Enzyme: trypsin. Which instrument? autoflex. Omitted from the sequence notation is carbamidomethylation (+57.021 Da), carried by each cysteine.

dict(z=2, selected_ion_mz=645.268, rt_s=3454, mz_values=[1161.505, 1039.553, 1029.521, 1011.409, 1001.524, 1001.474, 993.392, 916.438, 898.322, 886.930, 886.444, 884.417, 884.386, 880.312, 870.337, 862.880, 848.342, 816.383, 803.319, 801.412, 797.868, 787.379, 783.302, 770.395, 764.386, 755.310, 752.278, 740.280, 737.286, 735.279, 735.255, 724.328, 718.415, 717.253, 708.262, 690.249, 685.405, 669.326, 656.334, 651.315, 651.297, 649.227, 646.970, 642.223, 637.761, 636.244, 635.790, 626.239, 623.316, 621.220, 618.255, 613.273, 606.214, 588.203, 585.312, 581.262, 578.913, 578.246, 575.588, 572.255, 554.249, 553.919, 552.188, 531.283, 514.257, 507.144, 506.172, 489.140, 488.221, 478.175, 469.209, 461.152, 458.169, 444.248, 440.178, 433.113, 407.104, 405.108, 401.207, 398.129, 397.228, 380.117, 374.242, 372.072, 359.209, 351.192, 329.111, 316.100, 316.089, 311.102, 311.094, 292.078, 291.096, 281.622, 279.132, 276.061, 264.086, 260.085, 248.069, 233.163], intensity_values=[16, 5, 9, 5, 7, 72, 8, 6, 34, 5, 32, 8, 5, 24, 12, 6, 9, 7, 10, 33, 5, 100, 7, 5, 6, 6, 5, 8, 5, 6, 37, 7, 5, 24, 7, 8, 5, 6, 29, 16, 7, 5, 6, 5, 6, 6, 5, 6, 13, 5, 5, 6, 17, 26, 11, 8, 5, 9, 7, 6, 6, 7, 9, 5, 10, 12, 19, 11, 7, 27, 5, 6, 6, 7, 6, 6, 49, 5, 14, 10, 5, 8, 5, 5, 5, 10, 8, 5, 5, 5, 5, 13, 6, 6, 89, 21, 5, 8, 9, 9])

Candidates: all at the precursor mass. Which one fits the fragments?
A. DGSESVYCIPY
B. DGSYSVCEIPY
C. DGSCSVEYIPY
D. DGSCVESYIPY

C, sequence DGSCSVEYIPY. Looking at matched b and y ions, we get 4 for A, 4 for B, 7 for C and 5 for D.

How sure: confident
Marked peaks:
y2 279.132
b7 735.255
b8 898.322
b6-H2O 588.203
b8-H2O 880.312
b6 606.214
b5 507.144
b5-H2O 489.140
b3 260.085
b9-H2O 993.392
b9 1011.409